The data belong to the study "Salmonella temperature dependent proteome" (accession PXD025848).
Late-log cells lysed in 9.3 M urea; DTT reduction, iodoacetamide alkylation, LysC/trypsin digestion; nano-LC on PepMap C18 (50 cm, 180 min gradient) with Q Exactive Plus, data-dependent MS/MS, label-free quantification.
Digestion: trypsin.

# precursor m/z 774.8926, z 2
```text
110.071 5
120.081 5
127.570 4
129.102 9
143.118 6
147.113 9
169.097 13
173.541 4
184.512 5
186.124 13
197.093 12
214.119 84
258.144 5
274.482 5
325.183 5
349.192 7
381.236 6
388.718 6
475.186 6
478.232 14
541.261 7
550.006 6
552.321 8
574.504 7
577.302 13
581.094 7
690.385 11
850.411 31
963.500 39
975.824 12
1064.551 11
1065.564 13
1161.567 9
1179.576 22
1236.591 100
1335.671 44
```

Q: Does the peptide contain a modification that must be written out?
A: Yes. Reportable: carbamidomethylation on C8.

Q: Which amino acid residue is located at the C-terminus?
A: K, that is, lysine.

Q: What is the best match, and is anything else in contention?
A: VNVGDTLC[Carbamidomethyl]IVEAMK
Conf.: confident, 99%
Runners-up: none in contention

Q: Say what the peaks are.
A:
- y1-H2O+, 129.102
- y1+, 147.113
- a2+, 186.124
- b2-NH3+, 197.093
- b2+, 214.119
- y3+, 349.192
- y4+, 478.232
- y5+, 577.302
- y6+, 690.385
- y7+, 850.411
- y8+, 963.500
- y9+, 1064.551
- y9+ 13C, 1065.564
- y10-H2O+, 1161.567
- y10+, 1179.576
- y11+, 1236.591
- y12+, 1335.671